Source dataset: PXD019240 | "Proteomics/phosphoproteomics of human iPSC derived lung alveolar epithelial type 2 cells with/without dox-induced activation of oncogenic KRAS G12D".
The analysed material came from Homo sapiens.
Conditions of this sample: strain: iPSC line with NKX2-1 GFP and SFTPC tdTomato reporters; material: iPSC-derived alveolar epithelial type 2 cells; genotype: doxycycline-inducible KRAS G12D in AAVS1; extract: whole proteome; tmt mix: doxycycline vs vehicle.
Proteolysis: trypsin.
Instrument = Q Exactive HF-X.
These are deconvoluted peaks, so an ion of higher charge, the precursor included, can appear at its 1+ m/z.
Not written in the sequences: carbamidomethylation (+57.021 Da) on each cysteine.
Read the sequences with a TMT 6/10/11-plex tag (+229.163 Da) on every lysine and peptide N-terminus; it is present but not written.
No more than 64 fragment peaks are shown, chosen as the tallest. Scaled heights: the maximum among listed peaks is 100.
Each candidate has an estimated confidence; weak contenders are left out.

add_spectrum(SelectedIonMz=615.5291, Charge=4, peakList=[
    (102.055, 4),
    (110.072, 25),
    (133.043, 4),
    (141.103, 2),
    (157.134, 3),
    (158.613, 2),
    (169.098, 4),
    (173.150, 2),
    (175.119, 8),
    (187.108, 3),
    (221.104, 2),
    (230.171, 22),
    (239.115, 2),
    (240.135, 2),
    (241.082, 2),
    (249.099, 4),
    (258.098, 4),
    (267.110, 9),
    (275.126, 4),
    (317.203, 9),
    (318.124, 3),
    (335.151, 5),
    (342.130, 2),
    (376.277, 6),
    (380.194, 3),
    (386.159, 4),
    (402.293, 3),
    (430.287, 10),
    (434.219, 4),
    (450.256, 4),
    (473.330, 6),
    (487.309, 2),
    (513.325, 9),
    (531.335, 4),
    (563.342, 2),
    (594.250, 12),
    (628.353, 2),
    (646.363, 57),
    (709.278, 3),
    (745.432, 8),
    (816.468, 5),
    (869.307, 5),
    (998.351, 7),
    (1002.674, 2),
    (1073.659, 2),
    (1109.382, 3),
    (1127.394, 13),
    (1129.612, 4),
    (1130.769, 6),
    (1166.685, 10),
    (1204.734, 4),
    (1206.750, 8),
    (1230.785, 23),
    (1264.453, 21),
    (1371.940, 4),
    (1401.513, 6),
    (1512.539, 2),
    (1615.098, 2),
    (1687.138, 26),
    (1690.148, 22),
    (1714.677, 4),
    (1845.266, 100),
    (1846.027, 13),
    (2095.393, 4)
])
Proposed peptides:
* SLTDVALEHHEECDCVCR | very high
Molecular formula: C96[13C]4H160N29[15N]O36S3 | Monoisotopic mass: 2458.0878 Da | Mass error: -0.2 ppm | Share of listed intensity explained: 50% | Bonds covered: 16 of 17 | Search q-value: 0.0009 | Protein match: Platelet-derived growth factor C (PDGFC, Q9NRA1) | Residues: 323-340 | Observed mass: 2458.087 Da | Order not fixed by the main ion series: L7-E8
Assigned peaks: immonium E at 102.06; immonium H at 110.07; immonium C(cam) at 133.04; y1 at 175.12; whole tag at 230.17; int. EH-CO at 239.12; int. EH-H2O at 249.10; int. EH at 267.11; int. HH at 275.13; b1 at 317.20; y2-NH3 at 318.12; y2 at 335.15; int. LEH at 380.19; a2 at 402.29; b2 at 430.29; y3 at 434.22; b3-H2O at 513.33; b3 at 531.34; y4 at 594.25; b4-H2O at 628.35; b4 at 646.36; y5 at 709.28; b5 at 745.43; b6 at 816.47; y6 at 869.31; y7 at 998.35; y8-H2O at 1109.38; y8 at 1127.39; y9 at 1264.45; y10 at 1401.51; y11-H2O at 1512.54; y13 at 1714.68